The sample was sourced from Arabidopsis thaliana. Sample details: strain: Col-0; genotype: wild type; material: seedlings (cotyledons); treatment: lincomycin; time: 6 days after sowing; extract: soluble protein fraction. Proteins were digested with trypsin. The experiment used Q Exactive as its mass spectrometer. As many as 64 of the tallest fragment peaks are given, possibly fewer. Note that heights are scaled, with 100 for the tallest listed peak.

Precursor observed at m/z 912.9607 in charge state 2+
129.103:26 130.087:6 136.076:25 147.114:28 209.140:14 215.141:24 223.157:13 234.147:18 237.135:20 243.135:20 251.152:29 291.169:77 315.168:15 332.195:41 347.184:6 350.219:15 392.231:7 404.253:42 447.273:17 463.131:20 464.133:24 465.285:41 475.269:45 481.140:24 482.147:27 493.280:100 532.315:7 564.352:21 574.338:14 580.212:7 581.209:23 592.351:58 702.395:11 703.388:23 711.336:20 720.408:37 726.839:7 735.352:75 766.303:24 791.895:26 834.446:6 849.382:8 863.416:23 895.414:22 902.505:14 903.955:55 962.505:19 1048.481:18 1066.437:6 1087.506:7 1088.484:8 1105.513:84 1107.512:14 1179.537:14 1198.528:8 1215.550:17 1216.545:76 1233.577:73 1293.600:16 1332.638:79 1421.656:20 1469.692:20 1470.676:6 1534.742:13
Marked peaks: 147.114: y1, 234.147: y2, 291.169: y3, 404.253: y4, 532.315: y5, 863.416: y8, 1048.481: y10, 1105.513: y11, 1233.577: y12, 1332.638: y13, 1469.692: y14, 735.352: y14²⁺, 791.895: y15²⁺, 243.135: b2, 493.280: b4, 592.351: b5, 720.408: b6, 834.446: b8, 962.505: b9, 1179.537: b11, 1293.600: b12, 1421.656: b13, 711.336: b13²⁺, 1534.742: b14, 129.103: y1-H2O, 130.087: y1-NH3, 1087.506: y11-H2O, 1088.484: y11-NH3, 1215.550: y12-H2O, 1216.545: y12-NH3, 726.839: y14-NH3²⁺, 475.269: b4-H2O, 574.338: b5-H2O, 702.395: b6-H2O, 703.388: b6-NH3, 215.141: a2, 465.285: a4, 564.352: a5, 903.955: prec-H2O²⁺, 209.140: internal HV-CO, 223.157: internal LH-CO, 237.135: internal HV, 251.152: internal LH, 350.219: internal LHV
Interpretation: EILHVQGGQC[Carbamidomethyl]GNQIGSK [99%]
Formula: C75H125N25O26S
Share of listed intensity explained: 80%
Protein's organism: Arabidopsis thaliana
Measured neutral mass: 1823.907 Da